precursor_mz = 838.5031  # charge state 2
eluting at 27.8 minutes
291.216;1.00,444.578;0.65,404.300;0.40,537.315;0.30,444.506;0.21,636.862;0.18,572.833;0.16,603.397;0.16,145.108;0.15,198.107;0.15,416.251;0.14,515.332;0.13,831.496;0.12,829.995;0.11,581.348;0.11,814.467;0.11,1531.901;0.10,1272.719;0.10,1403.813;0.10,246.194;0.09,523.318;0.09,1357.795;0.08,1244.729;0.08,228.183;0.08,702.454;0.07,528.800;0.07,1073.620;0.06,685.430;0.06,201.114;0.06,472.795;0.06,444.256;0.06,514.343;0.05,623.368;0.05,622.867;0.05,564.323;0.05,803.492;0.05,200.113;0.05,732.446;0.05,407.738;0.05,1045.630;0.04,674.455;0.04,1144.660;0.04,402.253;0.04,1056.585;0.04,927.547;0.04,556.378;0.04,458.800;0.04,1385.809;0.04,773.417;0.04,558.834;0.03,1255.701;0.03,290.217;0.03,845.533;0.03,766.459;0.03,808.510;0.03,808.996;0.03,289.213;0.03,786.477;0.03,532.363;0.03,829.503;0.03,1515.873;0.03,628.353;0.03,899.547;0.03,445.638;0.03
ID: [iTRAQ4plex]-RK[iTRAQ4plex]EEIEAQIK[iTRAQ4plex], secure
Calculated monoisotopic mass: 1674.9994 Da
Precursor error: -4.6 ppm
Explained intensity: 62%
Backbone bonds with an ion: 7 of 9
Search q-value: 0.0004
Protein match: 26S proteasome non-ATPase regulatory subunit 9 (PSMD9, O00233)
Measured neutral mass: 1674.992 Da
Order not shown by the fragments: R1-E3
Fragment ions:
| m/z | ion |
|---|---|
| 145.11 | tag ion |
| 291.22 | y1 |
| 402.25 | internal K[iTRAQ4plex]E |
| 404.30 | y2 |
| 472.80 | b5++ |
| 514.34 | y3-H2O |
| 515.33 | y3-NH3 |
| 528.80 | b6-NH3++ |
| 532.36 | y3 |
| 537.32 | b6++ |
| 556.38 | b2-NH3 |
| 564.32 | b7-NH3++ |
| 572.83 | b7++ |
| 603.40 | y4 |
| 628.35 | b8-NH3++ |
| 636.86 | b8++ |
| 674.46 | a3 |
| 685.43 | b3-NH3 |
| 702.45 | b3 |
| 732.45 | y5 |
| 803.49 | a4 |
| 814.47 | b4-NH3 |
| 829.50 | parent-H2O++ |
| 830.00 | parent-NH3++ |
| 831.50 | b4 |
| 927.55 | b5-NH3 |
| 1045.63 | a6 |
| 1073.62 | b6 |
| 1144.66 | b7 |
| 1244.73 | a8 |
| 1255.70 | b8-NH3 |
| 1272.72 | b8 |
| 1357.80 | y9-H2O |
| 1385.81 | b9 |

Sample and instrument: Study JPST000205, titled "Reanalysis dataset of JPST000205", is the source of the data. The sample is from Homo sapiens. Sample conditions: strain: HCT116; material: cells; health: colorectal cancer; itraq mix: metastatic clone (116, 117) vs non-metastatic parent clone (114, 115). The peptides come from proteins digested with trypsin. For these measurements the instrument was LTQ Orbitrap Velos.